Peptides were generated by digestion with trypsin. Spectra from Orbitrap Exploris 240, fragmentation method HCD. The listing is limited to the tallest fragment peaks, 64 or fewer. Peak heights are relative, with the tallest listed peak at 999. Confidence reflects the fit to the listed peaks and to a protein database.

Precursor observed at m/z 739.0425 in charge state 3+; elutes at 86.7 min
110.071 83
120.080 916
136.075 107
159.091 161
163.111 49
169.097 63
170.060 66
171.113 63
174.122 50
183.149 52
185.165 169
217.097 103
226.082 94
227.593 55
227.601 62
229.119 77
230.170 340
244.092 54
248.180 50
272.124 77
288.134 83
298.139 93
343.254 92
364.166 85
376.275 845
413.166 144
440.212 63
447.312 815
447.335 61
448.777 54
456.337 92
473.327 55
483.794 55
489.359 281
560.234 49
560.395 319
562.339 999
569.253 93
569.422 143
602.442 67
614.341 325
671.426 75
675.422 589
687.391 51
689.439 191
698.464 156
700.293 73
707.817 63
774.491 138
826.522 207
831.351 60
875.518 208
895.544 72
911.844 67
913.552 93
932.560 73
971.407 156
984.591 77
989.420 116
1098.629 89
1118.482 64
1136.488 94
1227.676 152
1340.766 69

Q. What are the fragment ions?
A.
| m/z | ion |
|---|---|
| 376.28 | y1 +K(tmt) |
| 447.31 | y2 +A |
| 562.34 | y3 +D |
| 675.42 | y4 +I |
| 774.49 | y5 +V |
| 932.56 | y7 +SA |
| 272.12 | b3 +VGD |
| 440.21 | b5 +PA |
| 569.25 | b6 +E |
| 831.35 | b8 +DF |
| 989.42 | b10 +GT |
| 1136.49 | b11 +F |
| 971.41 | b10-H2O |
| 1118.48 | b11-H2O |
| 169.10 | internal-PA |
| 171.11 | internal-AV |
| 229.12 | internal-ID |
| 298.14 | internal-PAE |
| 413.17 | internal-DPAE |
| 560.23 | internal-PAEDF |
| 120.08 | immonium F |
| 230.17 | intact tag |

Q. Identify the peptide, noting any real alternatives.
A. VGDPAEDFGTFFSAVIDAK(tmt)
Confidence: 99%

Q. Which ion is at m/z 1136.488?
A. The peak at m/z 1136.488 belongs to b11, i.e. the first 11 residues (VGDPAEDFGTF), charge 1+.